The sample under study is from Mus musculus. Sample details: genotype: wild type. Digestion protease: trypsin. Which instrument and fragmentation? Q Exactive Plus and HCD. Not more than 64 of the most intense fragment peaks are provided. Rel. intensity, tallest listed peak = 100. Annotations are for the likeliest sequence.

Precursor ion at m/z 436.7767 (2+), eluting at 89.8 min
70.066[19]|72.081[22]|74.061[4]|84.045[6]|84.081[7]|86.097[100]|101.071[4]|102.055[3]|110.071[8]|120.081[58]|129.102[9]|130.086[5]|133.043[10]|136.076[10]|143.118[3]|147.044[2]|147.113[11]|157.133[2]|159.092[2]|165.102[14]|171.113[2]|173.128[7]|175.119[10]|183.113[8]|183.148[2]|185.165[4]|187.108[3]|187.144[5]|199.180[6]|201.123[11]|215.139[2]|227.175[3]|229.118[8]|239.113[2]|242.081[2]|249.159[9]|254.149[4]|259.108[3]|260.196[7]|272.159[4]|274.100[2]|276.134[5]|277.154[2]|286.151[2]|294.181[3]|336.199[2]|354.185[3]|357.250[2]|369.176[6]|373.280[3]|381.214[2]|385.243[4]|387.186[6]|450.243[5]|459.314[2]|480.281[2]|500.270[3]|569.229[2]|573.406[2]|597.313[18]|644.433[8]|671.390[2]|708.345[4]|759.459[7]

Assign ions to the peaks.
{"immonium K-NH3": 84.081, "immonium L/I": 86.097, "y1-H2O+": 129.102, "y1-NH3+": 130.086, "y1+": 147.113, "a2+": 201.123, "b2+": 229.118, "y2+": 260.196, "a3+": 272.159, "b4-H2O+": 369.176, "y3+": 373.280, "int(ASLI)": 385.243, "b4+": 387.186, "b5+": 500.270, "y6+": 644.433, "y7+": 759.459}

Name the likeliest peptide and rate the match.
LDASLIIK
Assignment confidence: firm, 99%
Competing matches: -

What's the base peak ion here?
The m/z 86.097 peak is immonium L/I, meaning the immonium ion of leucine or isoleucine.

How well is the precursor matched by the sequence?
Computed m/z 436.7762, giving +1.1 ppm error.

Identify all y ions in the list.
y1, y2, y3, y6 and y7.

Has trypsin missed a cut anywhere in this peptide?
None present.